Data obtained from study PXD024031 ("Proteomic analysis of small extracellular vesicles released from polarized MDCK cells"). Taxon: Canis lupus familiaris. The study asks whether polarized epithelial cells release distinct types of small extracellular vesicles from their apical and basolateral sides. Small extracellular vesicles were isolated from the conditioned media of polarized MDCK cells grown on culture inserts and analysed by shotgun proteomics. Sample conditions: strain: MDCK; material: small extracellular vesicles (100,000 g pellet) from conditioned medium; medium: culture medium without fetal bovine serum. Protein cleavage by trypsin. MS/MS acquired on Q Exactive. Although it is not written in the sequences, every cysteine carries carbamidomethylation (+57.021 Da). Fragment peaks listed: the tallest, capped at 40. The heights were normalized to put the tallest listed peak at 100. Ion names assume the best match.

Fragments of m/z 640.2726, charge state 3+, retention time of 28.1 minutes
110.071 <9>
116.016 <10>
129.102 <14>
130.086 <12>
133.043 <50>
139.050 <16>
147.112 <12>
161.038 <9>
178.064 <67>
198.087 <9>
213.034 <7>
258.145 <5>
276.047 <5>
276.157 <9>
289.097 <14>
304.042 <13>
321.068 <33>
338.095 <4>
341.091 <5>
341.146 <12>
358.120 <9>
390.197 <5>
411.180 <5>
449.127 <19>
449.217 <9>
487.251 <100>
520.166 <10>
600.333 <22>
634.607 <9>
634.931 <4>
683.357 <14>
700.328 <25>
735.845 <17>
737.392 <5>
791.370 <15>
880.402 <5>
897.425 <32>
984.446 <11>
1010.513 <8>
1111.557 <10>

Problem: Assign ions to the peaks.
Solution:
* 147.11 = y1
* 276.16 = y2
* 390.20 = y3
* 487.25 = y4
* 600.33 = y5
* 737.39 = y6
* 897.43 = y7
* 449.22 = y7^2
* 1010.51 = y8
* 1111.56 = y9
* 700.33 = y12^2
* 735.85 = y13^2
* 321.07 = b2
* 449.13 = b3
* 520.17 = b4
* 129.10 = y1-H2O
* 130.09 = y1-NH3
* 258.15 = y2-H2O
* 880.40 = y7-NH3
* 791.37 = y14-NH3^2
* 133.04 = a1
* 634.61 = precursor-NH3^3
* 289.10 = internal CQ
* 341.15 = internal PNE
* 411.18 = internal ICH
* 110.07 = immonium H

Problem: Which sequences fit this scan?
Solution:
1. CCQAGCATICHLPNEK: 99%